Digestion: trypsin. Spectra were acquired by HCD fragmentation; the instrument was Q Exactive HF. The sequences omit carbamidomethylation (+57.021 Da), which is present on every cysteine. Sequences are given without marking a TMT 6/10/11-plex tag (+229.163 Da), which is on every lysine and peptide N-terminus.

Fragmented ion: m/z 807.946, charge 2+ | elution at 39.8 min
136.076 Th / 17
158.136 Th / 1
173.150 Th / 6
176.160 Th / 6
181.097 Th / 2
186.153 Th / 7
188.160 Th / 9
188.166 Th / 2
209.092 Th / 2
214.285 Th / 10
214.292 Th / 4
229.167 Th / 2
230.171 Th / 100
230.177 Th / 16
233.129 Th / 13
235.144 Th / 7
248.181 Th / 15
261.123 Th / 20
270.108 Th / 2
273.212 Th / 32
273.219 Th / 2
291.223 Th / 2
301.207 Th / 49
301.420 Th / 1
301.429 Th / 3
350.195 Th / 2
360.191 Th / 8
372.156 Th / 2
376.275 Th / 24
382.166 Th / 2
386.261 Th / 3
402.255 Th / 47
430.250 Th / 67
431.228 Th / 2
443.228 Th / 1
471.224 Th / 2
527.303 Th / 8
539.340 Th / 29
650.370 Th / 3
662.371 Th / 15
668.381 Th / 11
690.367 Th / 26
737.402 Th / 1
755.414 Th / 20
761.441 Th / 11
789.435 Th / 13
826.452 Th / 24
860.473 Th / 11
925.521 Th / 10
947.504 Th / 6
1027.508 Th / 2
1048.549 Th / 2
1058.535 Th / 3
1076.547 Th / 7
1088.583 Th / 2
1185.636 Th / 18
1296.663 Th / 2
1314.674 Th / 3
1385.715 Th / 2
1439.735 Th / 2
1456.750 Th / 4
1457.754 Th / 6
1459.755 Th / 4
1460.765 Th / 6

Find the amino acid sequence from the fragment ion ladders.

The precursor at m/z 807.946 with charge 2+ has a neutral mass of 1613.877 Da.

y ions in order from the C-terminus, measured from water plus a proton (19.018):
y1 376.275: +357.257 = K(+229.16)
y2 539.340: +163.065 = Y
y3 668.381: +129.041 = E
y4 755.414: +87.033 = S
y5 826.452: +71.038 = A
y6 925.521: +99.069 = V
y7 1088.583: +163.062 = Y
y8 1185.636: +97.053 = P
y9 1314.674: +129.038 = E
Final y -> MH+: 300.21 = A with the terminal +229.16

Reading from the N-terminal end, the b series starts at a proton (1.007):
b1 301.207: +300.200 = A with the terminal +229.16
b2 430.250: +129.043 = E
b3 527.303: +97.053 = P
b4 690.367: +163.064 = Y
b5 789.435: +99.068 = V
b6 860.473: +71.038 = A
b7 947.504: +87.031 = S
b8 1076.547: +129.043 = E
Delta mass, final b ion to full peptide (MH+ minus water): 520.33 = perhaps K(+229.16) + Y (order unknown)

The spectrum matches AEPYVASEYK, whose calculated mass is 1613.871 Da.

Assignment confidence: 0.99
Fragment assignments: y1 +K 376.275 | y2 +Y 539.340 | y3 +E 668.381 | y4 +S 755.414 | y5 +A 826.452 | y6 +V 925.521 | y7 +Y 1088.583 | y8 +P 1185.636 | y9 +E 1314.674 | b1 +A 301.207 | b2 +E 430.250 | b3 +P 527.303 | b4 +Y 690.367 | b5 +V 789.435 | b6 +A 860.473 | b7 +S 947.504 | b8 +E 1076.547 | y3-H2O 650.370 | y4-H2O 737.402 | y9-H2O 1296.663 | b8-H2O 1058.535 | a1 273.212 | a2 402.255 | a4 662.371 | a5 761.441 | a8 1048.549 | int(PY-CO) 233.129 | int(PY) 261.123 | int(PYV) 360.191 | int(PYVA) 431.228 | immonium Y 136.076 | intact tag 230.171